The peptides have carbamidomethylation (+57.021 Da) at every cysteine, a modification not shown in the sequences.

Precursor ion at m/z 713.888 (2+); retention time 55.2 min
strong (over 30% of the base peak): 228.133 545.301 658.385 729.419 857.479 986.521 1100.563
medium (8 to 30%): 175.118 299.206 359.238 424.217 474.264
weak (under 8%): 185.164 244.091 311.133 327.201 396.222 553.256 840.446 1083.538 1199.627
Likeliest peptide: GGLVNEQALADAIR
How sure: 99%
Other possibilities: none
Chemical formula: C60H103N19O21
Monoisotopic mass: 1425.7576 Da
Bond coverage: 10 of 13
Measured neutral mass: 1425.761 Da
Order taken from the database: G1-L3, A12-I13
Peak identities:
- y1, 175.118
- b3, 228.133
- internal NE, 244.091
- a4, 299.206
- b4, 327.201
- y3, 359.238
- b5-NH3, 424.217
- y4, 474.264
- y5, 545.301
- b6-NH3, 553.256
- y6, 658.385
- y7, 729.419
- y8-NH3, 840.446
- y8, 857.479
- y9, 986.521
- y10-NH3, 1083.538
- y10, 1100.563
- y11, 1199.627

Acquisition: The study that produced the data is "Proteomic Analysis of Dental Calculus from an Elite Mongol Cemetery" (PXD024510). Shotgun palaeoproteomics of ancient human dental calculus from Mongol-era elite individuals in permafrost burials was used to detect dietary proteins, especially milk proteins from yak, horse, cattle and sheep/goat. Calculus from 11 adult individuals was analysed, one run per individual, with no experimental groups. Recorded for this sample: organism: Homo sapiens; material: dental calculus (archaeological); extract: SP3 protein extraction, trypsin digest. Protein cleavage by trypsin.